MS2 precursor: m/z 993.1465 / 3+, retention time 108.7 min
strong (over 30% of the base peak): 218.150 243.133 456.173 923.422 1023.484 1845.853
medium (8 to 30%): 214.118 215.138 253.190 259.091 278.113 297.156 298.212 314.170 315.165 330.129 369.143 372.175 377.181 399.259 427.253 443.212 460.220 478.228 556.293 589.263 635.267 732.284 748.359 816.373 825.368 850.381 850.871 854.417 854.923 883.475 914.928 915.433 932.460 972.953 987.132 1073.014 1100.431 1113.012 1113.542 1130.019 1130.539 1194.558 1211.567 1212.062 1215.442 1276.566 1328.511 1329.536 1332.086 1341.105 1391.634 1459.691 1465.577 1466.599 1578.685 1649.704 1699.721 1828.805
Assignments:
1845.853: y_17
923.422: y_17++
1023.484: y_19++
218.150: y_2
243.133: int IE
456.173: y_4
369.143: y_3
1100.431: y_10
372.175: int IEE
1465.577: y_13
298.212: b_3
556.293: b_5
1649.704: y_15
1212.062: y_22++ 13C
825.368: y_15++
427.253: b_4
297.156: int NVT-H2O
1073.014: y_20++
1130.019: y_21++
278.113: int YN
972.953: y_18++
215.138: int IE-CO
932.460: b_8
1578.685: y_14
915.433: b_8-NH3
259.091: int EE
315.165: int NVT
377.181: int YNV
1211.567: y_22++
478.228: int YNVT
214.118: int NV
914.928: y_17-NH3++
399.259: a_4
1828.805: y_17-NH3
732.284: y_6
987.132: prec-H2O+++
1215.442: y_11
816.373: b_7-NH3
1332.086: y_24-NH3++
Assignment: ALIEEYNVTVPVAIHLDHGSSFESC[+47.9847]AK
Est. probability: 0.85
Next best: other (0.15)
Bond coverage: 17 of 26 | Source protein: Fructose-bisphosphate aldolase (BATR1942_16520, A0ABN3ZGP5) | Protein positions: 69-95 | Precursor neutral mass: 2976.418 Da | Order taken from the database: A1-I3, P11-V12, H15-L16, H18-S21, F22-E23, A26-K27

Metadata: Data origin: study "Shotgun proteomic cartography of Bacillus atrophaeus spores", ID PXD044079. Source species: Bacillus atrophaeus ATCC 9372. Sample conditions: strain: ATCC 9372; material: spores; extract: SDS-PAGE single band, trypsin digest. Protease: trypsin. The peptides were measured on Q Exactive HF.